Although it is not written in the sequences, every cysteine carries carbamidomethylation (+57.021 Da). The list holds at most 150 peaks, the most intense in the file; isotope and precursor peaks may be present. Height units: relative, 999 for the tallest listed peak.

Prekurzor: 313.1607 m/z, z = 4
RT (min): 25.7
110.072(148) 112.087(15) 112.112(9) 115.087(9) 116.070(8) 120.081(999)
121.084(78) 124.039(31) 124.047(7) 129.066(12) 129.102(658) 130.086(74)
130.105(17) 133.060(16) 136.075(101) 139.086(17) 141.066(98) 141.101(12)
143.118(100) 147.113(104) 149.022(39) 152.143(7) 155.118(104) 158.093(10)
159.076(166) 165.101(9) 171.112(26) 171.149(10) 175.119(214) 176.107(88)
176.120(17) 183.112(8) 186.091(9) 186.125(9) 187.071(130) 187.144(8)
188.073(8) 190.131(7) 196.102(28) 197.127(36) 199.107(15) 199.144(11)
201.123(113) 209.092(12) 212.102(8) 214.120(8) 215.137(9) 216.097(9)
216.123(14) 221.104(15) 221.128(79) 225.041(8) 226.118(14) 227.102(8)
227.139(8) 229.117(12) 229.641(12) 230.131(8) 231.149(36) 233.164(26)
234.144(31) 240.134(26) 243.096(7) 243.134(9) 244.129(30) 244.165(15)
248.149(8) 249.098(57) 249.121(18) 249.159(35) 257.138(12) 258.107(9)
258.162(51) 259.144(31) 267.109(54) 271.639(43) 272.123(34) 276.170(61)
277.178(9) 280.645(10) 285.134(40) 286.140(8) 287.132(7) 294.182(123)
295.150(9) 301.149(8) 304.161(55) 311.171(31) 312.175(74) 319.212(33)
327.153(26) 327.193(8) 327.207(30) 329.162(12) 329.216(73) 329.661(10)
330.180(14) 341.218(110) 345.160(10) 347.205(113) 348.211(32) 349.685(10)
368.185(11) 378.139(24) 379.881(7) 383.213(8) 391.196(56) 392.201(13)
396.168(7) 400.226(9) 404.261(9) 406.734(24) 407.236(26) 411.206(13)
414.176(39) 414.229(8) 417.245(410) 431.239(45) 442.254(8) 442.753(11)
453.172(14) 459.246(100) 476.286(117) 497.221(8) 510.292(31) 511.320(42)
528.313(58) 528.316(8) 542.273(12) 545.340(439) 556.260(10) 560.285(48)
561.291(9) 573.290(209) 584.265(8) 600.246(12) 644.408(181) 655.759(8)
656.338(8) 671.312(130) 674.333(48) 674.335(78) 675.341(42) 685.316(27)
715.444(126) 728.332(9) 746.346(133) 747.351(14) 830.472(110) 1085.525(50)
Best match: FKDLGEEHFK
ID confidence: secure, 99%
Modifications: none
Calculated monoisotopic mass: 1248.6139 Da
Error: -0.2 ppm
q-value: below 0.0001
Neutral mass: 1248.614 Da
Order not shown by the fragments: none
Marked peaks: 110.072 = H immonium | 120.081 = F immonium | 121.084 = F immonium 13C | 129.102 = y1-18 | 130.086 = y1-17 | 130.105 = y1-18 13C | 147.113 = y1 | 196.102 = b3^2 | 216.123 = y3^2 | 244.129 = b4-17^2 | 258.162 = b2-18 | 259.144 = b2-17 | 271.639 = y4-18^2 | 276.170 = b2 | 280.645 = y4^2 | 286.140 = int(DLG) | 294.182 = y2 | 345.160 = y5^2 | 368.185 = y9^3 | 391.196 = b3 | 392.201 = b3 13C | 396.168 = int(EHF-18) | 414.176 = int(EHF) | 431.239 = y3 | 453.172 = int(GEEH) | 542.273 = y4-18 | 560.285 = y4 | 561.291 = y4 13C | 671.312 = y5-18 | 728.332 = y6-18 | 746.346 = y6 | 747.351 = y6 13C

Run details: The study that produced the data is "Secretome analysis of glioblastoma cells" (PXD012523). Taxonomy: Homo sapiens. The sample: strain: LN308 glioblastoma cell line; material: conditioned medium (secretome); medium: serum-free DMEM; extract: ethanol-precipitated proteins, tryptic digest. The digesting enzyme was trypsin. Mass spectrometer used: Q Exactive.